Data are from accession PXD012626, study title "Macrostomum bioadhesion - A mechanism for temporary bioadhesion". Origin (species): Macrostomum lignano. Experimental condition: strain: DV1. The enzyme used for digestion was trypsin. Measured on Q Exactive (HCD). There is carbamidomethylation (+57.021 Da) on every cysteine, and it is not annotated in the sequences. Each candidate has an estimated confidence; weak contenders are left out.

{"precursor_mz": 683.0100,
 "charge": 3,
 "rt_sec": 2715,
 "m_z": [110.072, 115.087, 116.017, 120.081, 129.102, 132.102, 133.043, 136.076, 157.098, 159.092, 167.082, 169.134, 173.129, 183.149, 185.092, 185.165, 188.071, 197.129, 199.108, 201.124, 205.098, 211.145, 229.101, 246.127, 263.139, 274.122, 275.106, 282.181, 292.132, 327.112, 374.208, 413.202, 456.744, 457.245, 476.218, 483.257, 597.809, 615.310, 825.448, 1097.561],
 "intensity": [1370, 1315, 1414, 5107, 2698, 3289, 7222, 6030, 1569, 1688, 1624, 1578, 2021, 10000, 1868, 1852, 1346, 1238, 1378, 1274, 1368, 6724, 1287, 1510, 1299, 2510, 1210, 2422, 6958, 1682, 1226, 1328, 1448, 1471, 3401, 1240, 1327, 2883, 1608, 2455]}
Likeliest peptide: SIREEPLSANPLYTPSCL - 99%
Modifications: only the fixed ones
Formula: C89H143N23O30S
Theoretical neutral mass: 2046.0092 Da
Precursor error: -0.5 ppm
Bonds covered: 9 of 17
Precursor neutral mass: 2046.008 Da
Cleavage: one end was not made by the enzyme
Residues the ladder does not order: S1-I2, R3-E5, P6-L7, A9-N10, L12-T14, P15-S16
Labelled peaks: 133.043: C(cam) immonium, 292.132: y2, 136.076: Y immonium, 476.218: y4, 132.102: y1, 615.310: b5, 274.122: y2-H2O, 1097.561: b10, 173.129: a2, 825.448: b7, 457.245: b8 2+ iso1, 456.744: b8 2+, 597.809: b11 2+, 201.124: b2, 483.257: b9-H2O 2+, 374.208: internal PLY